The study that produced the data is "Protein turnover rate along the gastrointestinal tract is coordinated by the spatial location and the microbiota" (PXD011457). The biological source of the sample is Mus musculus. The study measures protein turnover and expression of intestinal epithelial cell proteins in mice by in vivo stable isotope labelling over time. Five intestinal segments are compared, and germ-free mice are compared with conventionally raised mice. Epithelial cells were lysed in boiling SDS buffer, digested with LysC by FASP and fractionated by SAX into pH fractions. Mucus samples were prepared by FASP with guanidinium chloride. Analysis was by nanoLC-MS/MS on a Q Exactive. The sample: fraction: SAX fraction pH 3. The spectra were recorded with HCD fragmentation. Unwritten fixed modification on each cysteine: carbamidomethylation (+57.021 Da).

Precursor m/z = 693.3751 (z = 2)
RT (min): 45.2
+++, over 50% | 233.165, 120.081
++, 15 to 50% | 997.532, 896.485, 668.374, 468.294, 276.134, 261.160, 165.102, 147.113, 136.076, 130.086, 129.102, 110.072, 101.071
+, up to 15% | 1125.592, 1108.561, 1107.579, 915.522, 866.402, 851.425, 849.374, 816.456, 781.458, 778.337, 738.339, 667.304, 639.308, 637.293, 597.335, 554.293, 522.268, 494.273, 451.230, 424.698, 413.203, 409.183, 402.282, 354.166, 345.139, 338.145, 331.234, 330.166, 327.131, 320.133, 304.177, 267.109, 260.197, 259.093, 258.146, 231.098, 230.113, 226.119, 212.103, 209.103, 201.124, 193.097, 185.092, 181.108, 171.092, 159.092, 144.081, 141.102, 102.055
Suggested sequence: IFQTDIAEHALK [99%]
Explained intensity: 73%
Cleavages seen: 10 of 11
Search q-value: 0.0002
Protein match: Arginine-hydroxylase NDUFAF5, mitochondrial (Ndufaf5, A2APY7)
Residues the ladder does not order: I1-F2
Matched peaks:
- 120.081: immonium F
- 233.165: a(2)
- 101.071: immonium Q
- 129.102: y(1)-H2O
- 110.072: immonium H
- 147.113: y(1)
- 668.374: y(6)
- 997.532: y(9)
- 130.086: y(1)-NH3
- 468.294: y(4)
- 276.134: internal-FQ
- 896.485: y(8)
- 261.160: b(2)
- 338.145: internal-AEH
- 209.103: internal-HA
- 781.458: y(7)
- 260.197: y(2)
- 331.234: y(3)
- 597.335: y(5)
- 409.183: internal-AEHA
- 554.293: y(10)-H2O++
- 102.055: immonium E
- 212.103: internal-QT-H2O
- 451.230: internal-IAEH
- 230.113: internal-QT
- 181.108: internal-HA-CO
- 1125.592: y(10)
- 267.109: internal-EH
- 1107.579: y(10)-H2O
- 330.166: internal-TDI
- 345.139: internal-QTD
- 327.131: internal-QTD-H2O
- 320.133: internal-AEH-H2O